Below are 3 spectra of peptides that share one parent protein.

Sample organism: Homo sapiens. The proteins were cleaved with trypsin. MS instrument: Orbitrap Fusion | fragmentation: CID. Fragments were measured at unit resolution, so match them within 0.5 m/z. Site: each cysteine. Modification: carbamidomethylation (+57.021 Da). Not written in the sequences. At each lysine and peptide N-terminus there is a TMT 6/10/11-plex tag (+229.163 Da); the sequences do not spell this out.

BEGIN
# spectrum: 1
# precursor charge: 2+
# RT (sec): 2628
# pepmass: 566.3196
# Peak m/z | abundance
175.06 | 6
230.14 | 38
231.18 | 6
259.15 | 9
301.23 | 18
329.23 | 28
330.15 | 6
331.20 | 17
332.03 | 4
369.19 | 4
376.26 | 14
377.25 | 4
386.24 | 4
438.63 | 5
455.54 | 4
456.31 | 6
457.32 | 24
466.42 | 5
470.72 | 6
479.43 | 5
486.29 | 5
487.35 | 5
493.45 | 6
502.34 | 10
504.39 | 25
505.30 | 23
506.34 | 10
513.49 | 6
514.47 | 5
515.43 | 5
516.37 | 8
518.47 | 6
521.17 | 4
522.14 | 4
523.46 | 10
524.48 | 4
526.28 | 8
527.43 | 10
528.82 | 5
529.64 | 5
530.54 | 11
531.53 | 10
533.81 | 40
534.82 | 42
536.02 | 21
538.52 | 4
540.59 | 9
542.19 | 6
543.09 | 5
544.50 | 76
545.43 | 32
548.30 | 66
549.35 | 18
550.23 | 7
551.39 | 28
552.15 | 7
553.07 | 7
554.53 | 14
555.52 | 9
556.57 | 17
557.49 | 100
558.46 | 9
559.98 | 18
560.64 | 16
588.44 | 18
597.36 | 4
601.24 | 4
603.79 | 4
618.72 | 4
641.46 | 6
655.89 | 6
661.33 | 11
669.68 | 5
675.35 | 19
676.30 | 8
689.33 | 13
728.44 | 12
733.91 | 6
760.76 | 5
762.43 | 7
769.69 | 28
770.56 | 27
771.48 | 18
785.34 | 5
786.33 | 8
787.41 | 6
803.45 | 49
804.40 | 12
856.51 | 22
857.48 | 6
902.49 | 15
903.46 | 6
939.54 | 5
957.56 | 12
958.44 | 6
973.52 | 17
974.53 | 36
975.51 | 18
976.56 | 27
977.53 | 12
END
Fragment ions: 175.06 -> y1; 588.44 -> y5; 675.35 -> y6; 803.45 -> y7; 329.23 -> b1; 457.32 -> b2; 544.50 -> b3; 641.46 -> b4; 728.44 -> b5; 856.51 -> b6; 957.56 -> b7; 259.15 -> y2-NH3; 386.24 -> y3-H2O; 785.34 -> y7-H2O; 526.28 -> b3-H2O; 527.43 -> b3-NH3; 939.54 -> b7-H2O; 301.23 -> a1; 516.37 -> a3; 557.49 -> p-H2O²⁺; 545.43 -> b3 iso1; 676.30 -> y6 iso1; 804.40 -> y7 iso1; 857.48 -> b6 iso1; 958.44 -> b7 iso1
Best match: VQSPSQTR
Reliability: 99%

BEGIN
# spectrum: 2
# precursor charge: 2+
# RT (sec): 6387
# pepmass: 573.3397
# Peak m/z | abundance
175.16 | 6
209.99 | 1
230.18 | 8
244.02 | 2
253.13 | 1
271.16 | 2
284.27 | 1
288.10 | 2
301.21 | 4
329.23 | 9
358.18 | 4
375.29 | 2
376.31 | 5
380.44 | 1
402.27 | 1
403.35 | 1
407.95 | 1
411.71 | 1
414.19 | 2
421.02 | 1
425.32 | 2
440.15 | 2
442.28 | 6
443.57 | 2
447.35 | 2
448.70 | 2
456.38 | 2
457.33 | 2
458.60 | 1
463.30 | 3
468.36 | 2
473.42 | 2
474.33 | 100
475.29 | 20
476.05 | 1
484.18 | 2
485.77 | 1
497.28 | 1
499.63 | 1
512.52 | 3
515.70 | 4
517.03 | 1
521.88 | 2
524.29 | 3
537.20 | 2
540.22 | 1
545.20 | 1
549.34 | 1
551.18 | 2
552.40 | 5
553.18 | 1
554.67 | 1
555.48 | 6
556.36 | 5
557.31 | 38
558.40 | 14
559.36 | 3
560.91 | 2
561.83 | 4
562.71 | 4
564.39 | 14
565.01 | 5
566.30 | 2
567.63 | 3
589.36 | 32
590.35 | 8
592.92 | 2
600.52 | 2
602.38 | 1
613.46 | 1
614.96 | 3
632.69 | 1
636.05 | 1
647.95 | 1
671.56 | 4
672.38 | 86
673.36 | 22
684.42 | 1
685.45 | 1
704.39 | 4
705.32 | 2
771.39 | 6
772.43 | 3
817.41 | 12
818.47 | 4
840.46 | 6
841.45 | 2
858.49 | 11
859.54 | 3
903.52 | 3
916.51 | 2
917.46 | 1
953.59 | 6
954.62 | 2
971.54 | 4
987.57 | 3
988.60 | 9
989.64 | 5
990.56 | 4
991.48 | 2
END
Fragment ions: 175.16 -> y1; 375.29 -> y3; 474.33 -> y4; 589.36 -> y5; 704.39 -> y6; 817.41 -> y7; 329.23 -> b1; 442.28 -> b2; 557.31 -> b3; 672.38 -> b4; 771.39 -> b5; 858.49 -> b6; 971.54 -> b7; 358.18 -> y3-NH3; 456.38 -> y4-H2O; 840.46 -> b6-H2O; 953.59 -> b7-H2O; 301.21 -> a1; 564.39 -> p-H2O²⁺; 475.29 -> y4 iso1; 558.40 -> b3 iso1; 590.35 -> y5 iso1; 673.36 -> b4 iso1; 705.32 -> y6 iso1; 772.43 -> b5 iso1; 818.47 -> y7 iso1; 841.45 -> b6-H2O iso1; 859.54 -> b6 iso1; 954.62 -> b7-H2O iso1
Best match: VLDDVSIR
Reliability: 99%

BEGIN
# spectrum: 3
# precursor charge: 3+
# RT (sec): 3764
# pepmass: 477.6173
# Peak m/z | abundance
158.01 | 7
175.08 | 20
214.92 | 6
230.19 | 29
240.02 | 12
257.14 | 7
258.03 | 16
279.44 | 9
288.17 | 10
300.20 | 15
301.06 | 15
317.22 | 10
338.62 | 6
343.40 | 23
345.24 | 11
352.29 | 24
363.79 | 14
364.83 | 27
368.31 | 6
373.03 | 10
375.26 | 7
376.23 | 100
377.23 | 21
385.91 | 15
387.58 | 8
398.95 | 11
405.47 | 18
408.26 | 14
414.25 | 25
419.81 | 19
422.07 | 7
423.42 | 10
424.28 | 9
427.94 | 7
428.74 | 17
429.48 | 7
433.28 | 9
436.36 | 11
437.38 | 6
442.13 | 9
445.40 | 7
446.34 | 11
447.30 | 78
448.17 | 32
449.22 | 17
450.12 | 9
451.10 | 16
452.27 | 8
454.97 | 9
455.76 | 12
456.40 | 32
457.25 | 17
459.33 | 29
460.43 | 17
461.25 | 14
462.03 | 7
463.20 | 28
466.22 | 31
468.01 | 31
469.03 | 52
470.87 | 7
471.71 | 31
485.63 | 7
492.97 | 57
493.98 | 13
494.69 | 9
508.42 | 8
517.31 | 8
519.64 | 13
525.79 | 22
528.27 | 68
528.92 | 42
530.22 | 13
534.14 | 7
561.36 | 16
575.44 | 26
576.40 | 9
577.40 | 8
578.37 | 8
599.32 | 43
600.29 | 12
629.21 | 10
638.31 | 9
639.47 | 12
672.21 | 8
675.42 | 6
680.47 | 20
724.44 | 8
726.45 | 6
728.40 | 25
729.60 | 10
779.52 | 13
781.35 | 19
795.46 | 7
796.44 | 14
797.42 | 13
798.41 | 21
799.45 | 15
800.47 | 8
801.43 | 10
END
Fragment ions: 376.23 -> y1; 447.30 -> y2; 575.44 -> y3; 352.29 -> y4²⁺; 466.22 -> y6²⁺; 599.32 -> b4; 300.20 -> b4²⁺; 728.40 -> b5; 364.83 -> b5²⁺; 428.74 -> b6²⁺; 492.97 -> b7²⁺; 528.27 -> b8²⁺; 471.71 -> p-H2O³⁺; 377.23 -> y1 iso1; 448.17 -> y2 iso1; 576.40 -> y3 iso1; 600.29 -> b4 iso1; 729.60 -> b5 iso1
Best match: AQAVEQQAK
Reliability: 99%

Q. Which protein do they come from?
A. Nucleosome-remodeling factor subunit BPTF (BPTF, Q12830).